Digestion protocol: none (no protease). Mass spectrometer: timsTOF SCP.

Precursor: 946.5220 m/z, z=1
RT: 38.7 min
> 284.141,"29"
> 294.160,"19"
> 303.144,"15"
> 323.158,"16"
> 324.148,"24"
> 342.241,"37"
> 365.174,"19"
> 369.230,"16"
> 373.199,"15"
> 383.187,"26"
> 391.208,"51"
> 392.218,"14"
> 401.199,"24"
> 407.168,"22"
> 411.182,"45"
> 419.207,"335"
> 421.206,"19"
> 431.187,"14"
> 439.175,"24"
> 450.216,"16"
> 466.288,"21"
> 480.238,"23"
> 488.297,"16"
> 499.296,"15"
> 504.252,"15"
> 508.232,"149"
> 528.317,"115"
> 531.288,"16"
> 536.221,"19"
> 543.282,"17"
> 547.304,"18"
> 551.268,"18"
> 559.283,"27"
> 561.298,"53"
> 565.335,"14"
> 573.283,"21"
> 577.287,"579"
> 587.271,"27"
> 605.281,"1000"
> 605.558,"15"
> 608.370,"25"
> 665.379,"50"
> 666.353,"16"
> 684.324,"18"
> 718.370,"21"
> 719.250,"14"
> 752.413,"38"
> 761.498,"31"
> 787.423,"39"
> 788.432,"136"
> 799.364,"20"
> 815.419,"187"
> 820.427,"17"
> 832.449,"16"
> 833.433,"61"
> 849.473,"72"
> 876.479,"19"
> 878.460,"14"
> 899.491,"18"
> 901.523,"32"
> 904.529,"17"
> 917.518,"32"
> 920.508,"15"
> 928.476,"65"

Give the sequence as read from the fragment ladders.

The precursor has m/z 946.5220 and charge 1+, which gives a neutral mass of 945.515 Da.

y series, read from the C-terminus, starting from water plus a proton (19.018):
y? 342.241: +323.223 = a stretch that the mass alone does not identify
y? 528.317: +186.076 = W
y? 665.379: +137.062 = H
y? 752.413: +87.034 = S
y? 849.473: +97.060 = P
From: last y ion; to: whole peptide (MH+); difference: 97.05 = P

Start at 1.007 (a proton) and follow the b series from the N-terminus:
b? 419.207: +418.200 = a stretch that the mass alone does not identify
b? 605.281: +186.074 = W
b? 815.419: +210.138 = a gap, perhaps L/I + P
Last b -> MH+ - H2O (whole peptide): 113.09 = L/I

That gives PPSHW<gap 210.138>L; these steps do not settle the rest. I and L are not distinguished.

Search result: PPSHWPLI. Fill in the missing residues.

Gap 210.138 -> PL (210.137)
Peptide mass: 945.507 Da (calculated).

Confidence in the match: high
Annotation:
mz,ion
605.281,b5
577.287,a5
419.207,b4
815.419,b7
508.232,internal PSHW
528.317,y4
849.473,y7
391.208,a4
665.379,y5
411.182,internal SHW
787.423,a7
752.413,y6
342.241,y3
284.141,internal WP
587.271,b5-H2O
401.199,b4-H2O
324.148,internal HW
718.370,internal PSHWPL
421.206,internal HWP
684.324,b6-H2O
392.218,a4 isotope